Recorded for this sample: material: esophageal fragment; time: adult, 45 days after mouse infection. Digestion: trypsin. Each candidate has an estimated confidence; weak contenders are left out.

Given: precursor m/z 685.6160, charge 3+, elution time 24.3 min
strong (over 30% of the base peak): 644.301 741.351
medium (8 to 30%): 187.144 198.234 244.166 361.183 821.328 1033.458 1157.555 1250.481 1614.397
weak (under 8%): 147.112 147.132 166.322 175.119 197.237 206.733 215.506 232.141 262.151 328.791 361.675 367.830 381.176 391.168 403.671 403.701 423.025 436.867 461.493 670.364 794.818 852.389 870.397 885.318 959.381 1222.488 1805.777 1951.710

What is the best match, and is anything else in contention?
{"YRC(cam)EM(ox)EHYEPPADEGR": "99%"}

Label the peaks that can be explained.
* 175.12 = y1
* 232.14 = y2
* 361.18 = y3
* 644.30 = y6
* 741.35 = y7
* 870.40 = y8
* 1033.46 = y9
* 885.32 = b6
* 852.39 = y8-H2O
* 821.33 = b6-CH4SO
* 1250.48 = b9-CH4SO
* 381.18 = int. PPAD

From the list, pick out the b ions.
b6.